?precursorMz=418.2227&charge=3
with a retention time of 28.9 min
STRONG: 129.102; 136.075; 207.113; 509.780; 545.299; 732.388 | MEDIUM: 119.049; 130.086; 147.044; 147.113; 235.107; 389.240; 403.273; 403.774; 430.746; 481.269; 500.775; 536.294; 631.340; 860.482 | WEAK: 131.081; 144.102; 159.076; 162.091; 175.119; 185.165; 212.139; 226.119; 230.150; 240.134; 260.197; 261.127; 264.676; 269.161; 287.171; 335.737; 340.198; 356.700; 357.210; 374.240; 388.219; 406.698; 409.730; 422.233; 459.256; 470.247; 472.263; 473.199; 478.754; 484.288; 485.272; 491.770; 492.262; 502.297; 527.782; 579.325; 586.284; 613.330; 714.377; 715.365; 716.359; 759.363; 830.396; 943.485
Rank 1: YAGTKTEQNLK
Probability correct: 99%
Modifications: none | Calculated mass: 1251.6459 Da | Precursor error: +0.3 ppm | Cleavages seen: 10 of 10 | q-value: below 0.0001
Peak annotations: immonium Y 136.075, y10(2+) 545.299, y1-18 129.102, y6 732.388, a2 207.113, y9(2+) 509.780, y7(2+) 430.746, y1 147.113, y10-18(2+) 536.294, y5 631.340, y9-18(2+) 500.775, b2 235.107, y1-17 130.086, y7 860.482, y8(2+) 481.269, y4 502.297, y6-18 714.377, y3 374.240, y2 260.197, internal TK 230.150, y7-17(2+) 422.233, y8-18(2+) 472.263, internal TK-18 212.139, y4-17 485.272, internal GTK-18 269.161, y6-17 715.365, internal TEQN 473.199, y5-18 613.330, y3-17 357.210, internal GT-28 131.081, y4-18 484.288, internal GTKT 388.219, internal GT 159.076, internal GTK 287.171

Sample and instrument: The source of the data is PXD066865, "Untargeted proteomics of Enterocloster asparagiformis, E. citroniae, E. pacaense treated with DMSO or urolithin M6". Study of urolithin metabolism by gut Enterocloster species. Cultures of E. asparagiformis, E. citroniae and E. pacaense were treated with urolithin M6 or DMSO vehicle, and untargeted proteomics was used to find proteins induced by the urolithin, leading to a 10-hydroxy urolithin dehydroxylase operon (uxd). The sample: material: cell lysate; treatment: vehicle (DMSO); time: 4 h. Proteins were proteolysed with trypsin. These spectra were measured on Orbitrap Fusion.